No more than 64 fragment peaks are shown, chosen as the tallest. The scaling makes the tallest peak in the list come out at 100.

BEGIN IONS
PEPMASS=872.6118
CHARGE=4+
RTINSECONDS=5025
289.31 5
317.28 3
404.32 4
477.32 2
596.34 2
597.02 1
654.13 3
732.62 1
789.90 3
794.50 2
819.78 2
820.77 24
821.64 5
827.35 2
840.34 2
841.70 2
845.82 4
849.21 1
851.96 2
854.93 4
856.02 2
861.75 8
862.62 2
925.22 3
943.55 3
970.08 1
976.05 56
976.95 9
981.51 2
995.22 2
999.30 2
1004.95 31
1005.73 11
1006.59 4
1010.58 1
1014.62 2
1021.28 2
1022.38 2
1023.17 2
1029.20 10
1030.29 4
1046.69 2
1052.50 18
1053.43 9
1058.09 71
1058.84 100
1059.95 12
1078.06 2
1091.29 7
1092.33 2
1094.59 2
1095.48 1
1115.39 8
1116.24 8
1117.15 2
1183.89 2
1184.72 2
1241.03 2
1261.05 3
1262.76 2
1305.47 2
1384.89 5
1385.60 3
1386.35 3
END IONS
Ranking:
1) [+57.0215]-C[+57.0215]VC[+57.0215]SPGYQLHPSQAYC[+57.0215]TDDNEC[+57.0215]LRDPC[+57.0215]K (35%)
Neutral mass: 3486.418 Da
Peak labels: y26^3+ (1058.09) | b25^3+ (1029.20) | y3 (404.32) | y22^2+ (1385.60) | b2 (317.28) | b3 (477.32)

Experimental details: This sample is of Homo sapiens origin. The study compares the proteome of ruptured (ulcerated) regions of human carotid atherosclerotic plaques with stable plaque tissue from the same specimens, using the PROTOMAP approach. Digest: trypsin. For these spectra the fragmentation method was CID. Fragment masses are of low resolution, good to about 0.5 m/z.